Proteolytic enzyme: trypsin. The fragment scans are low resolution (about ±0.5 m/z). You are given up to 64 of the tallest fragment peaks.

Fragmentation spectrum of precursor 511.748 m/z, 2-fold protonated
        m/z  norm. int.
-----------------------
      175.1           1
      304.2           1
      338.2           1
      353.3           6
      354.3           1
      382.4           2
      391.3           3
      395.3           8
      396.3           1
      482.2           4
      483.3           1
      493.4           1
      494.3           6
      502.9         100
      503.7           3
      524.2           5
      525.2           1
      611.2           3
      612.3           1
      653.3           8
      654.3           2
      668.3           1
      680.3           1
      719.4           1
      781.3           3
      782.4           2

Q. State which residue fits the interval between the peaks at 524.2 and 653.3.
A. Between the peaks lies a gap of 129.1, matching glutamate (E), for which the residue mass is 129.0.

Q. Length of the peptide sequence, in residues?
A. A total of 8 residues.

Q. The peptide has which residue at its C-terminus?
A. That is arginine (R).

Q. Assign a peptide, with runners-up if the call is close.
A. QLQEEGYR - 0.99

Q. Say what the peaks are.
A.
- y1, 175.1
- y3, 395.3
- y4, 524.2
- y5, 653.3
- y6, 781.3
- y6^2+, 391.3
- b3-17, 353.3
- b4-17, 482.2
- b5-17, 611.2
- prec-18^2+, 502.9
- b3-17 iso1, 354.3
- y3 iso1, 396.3
- b4-17 iso1, 483.3
- y4 iso1, 525.2
- b5-17 iso1, 612.3
- y5 iso1, 654.3
- y6 iso1, 782.4

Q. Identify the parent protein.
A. EF-hand domain-containing protein (A0A8W8IG65), residues 248 to 255; it is shared, with other genes numbering 4.

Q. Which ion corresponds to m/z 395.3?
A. m/z 395.3 is assigned as y3, that is, the last 3 residues (GYR), charge 1+.